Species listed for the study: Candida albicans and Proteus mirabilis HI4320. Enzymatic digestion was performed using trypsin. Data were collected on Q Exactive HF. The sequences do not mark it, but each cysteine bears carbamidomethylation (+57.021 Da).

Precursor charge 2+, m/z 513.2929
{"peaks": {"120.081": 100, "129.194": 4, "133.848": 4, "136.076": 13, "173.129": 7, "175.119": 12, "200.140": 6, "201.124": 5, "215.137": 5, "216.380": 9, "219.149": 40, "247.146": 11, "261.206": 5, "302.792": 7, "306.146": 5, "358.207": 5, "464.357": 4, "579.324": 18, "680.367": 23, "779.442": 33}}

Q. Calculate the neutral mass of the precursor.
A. 1024.571 Da [(m/z − 1.00728) × 2].

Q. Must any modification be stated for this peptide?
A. Negative.

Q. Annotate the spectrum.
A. y1 at 175.119 | y5 at 579.324 | y6 at 680.367 | y7 at 779.442 | b2 at 247.146 | y3-NH3 at 358.207 | a2 at 219.149 | internal VT-CO at 173.129 | internal VT at 201.124 | internal TGF at 306.146 | F immonium at 120.081

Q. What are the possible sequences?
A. {"FVVTGFISR": 0.99}

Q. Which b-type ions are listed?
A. b2.

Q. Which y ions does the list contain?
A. y1, y5, y6 and y7.

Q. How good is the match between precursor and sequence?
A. The computed m/z is 513.2926; the error is therefore +0.7 ppm.